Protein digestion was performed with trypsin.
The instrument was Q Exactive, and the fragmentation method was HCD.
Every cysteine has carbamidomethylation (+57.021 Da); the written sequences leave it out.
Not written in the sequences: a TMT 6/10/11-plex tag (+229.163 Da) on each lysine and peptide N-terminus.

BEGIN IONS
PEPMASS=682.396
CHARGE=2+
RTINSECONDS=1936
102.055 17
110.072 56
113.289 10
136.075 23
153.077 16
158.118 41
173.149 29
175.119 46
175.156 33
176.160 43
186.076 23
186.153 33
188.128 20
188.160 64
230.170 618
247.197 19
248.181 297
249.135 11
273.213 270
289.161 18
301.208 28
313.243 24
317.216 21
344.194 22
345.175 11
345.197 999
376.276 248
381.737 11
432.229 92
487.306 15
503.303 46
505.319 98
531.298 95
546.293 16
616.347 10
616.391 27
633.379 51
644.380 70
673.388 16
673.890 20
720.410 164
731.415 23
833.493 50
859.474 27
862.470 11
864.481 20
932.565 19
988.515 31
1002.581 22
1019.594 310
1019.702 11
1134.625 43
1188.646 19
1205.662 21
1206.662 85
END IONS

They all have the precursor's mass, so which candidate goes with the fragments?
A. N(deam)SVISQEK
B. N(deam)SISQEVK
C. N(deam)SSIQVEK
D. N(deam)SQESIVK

Option A. b and y ions with a match: 14 for A, 6 for B, 8 for C and 6 for D.

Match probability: 99%
Identified fragments:
mz,ion
102.055,imm E
230.170,cleaved tag
345.197,b1
376.276,y1
432.229,b2
487.306,y2-H2O
503.303,a3
505.319,y2
531.298,b3
616.347,y3-NH3
616.391,a4
633.379,y3
644.380,b4
673.388,precursor-H2O 2+
673.890,precursor-H2O 2+ isotope
720.410,y4
731.415,b5
833.493,y5
859.474,b6
932.565,y6
988.515,b7
1019.594,y7